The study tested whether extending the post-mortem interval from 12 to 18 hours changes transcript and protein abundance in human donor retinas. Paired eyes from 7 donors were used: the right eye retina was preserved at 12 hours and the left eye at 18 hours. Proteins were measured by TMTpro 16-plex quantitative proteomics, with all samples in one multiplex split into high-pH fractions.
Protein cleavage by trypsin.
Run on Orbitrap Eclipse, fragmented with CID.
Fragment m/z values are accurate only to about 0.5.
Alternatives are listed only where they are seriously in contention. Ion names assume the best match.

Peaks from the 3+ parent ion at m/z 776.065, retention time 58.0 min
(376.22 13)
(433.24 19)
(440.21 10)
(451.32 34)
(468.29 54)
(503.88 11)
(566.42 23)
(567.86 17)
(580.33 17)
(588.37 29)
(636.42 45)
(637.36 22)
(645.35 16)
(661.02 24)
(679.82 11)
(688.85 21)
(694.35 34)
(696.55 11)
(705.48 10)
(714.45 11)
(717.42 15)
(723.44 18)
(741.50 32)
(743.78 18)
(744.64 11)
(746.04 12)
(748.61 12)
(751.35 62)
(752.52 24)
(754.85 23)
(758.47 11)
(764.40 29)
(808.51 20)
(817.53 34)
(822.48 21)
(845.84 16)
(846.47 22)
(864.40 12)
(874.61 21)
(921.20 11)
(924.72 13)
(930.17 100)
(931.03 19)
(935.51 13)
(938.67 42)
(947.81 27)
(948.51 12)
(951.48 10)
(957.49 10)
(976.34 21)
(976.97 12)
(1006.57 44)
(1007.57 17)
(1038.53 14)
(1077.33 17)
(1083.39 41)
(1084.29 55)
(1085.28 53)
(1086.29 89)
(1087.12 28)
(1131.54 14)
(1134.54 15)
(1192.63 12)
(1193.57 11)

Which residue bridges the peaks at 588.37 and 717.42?
Delta = 129.05; match: glutamate (E) (residue mass 129.04).

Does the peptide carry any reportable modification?
Yes, the peptide carries a TMTpro tag on the N-terminus, carbamidomethylation on C9 and a TMTpro tag on K14.

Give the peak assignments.
930.17: y13 2+ | 468.29: b1 | 1006.57: b7 | 938.67: b13 2+ | 817.53: y10 2+ | 451.32: y1 | 588.37: y2 | 661.02: y7 2+ | 846.47: y4 | 822.48: b5 | 1007.57: b7 M+1 | 567.86: y6 2+ | 717.42: y3 | 1134.54: y6 | 935.51: b6 | 1192.63: b8 | 696.55: y8 2+ | 503.88: b7 2+ | 957.49: y5-NH3

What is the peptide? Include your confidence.
1) [+304.2071]-YPGAELAWC[+57.0215]QEEHK[+304.2071] | 99%

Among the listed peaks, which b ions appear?
b1, b5, b6, b7, b8 and b13.

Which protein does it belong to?
2-oxoglutarate dehydrogenase-like, mitochondrial (OGDHL, Q9ULD0), residues 934 to 947.

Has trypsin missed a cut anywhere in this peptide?
No.